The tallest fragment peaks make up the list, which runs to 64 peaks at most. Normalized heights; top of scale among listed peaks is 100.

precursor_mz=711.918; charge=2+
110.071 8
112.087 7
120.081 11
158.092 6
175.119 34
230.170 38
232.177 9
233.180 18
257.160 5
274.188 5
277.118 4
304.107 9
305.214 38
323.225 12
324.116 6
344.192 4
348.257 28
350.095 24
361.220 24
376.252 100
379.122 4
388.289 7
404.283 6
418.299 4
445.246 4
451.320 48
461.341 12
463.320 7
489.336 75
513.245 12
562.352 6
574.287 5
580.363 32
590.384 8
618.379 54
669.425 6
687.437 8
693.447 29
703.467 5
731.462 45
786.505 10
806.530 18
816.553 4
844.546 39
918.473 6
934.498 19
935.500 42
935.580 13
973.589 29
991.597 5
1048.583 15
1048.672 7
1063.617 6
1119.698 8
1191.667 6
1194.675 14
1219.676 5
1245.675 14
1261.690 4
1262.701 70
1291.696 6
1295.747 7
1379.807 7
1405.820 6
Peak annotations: 175.12 (y1 +R), 274.19 (y2 +V), 361.22 (y3 +S), 934.50 (y8), 376.25 (b1 +[TMTpro]-A), 489.34 (b2 +L), 687.44 (b4 +PT), 786.51 (b5 +V), 158.09 (y1-NH3), 257.16 (y2-NH3), 344.19 (y3-NH3), 669.43 (b4-H2O), 348.26 (a1), 461.34 (a2), 445.25 (internal PTVF), 574.29 (internal PTVFE), 112.09 (imm(R-NH3)), 120.08 (imm(F)), 305.21 (whole tag)
Peptide candidates:
1) [TMTpro]-ALPTVFESVR, near certain
Chemical formula: C59[13C]7H108N14[15N]2O18; Calculated mass: 1421.8203 Da; Share of listed intensity explained: 36%; Cleavages seen: 7 of 9; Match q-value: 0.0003; Precursor neutral mass: 1421.821 Da; Stretches of unproven order: P3-T4, F6-E7

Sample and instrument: The sample comes from Mus musculus. Recorded for this sample: strain: C57BL/6J; genotype: wild type; mixed in run: ages 6, 15, 24 and 30 months. The proteins had been digested by trypsin. Acquisition was done on Orbitrap Fusion Lumos.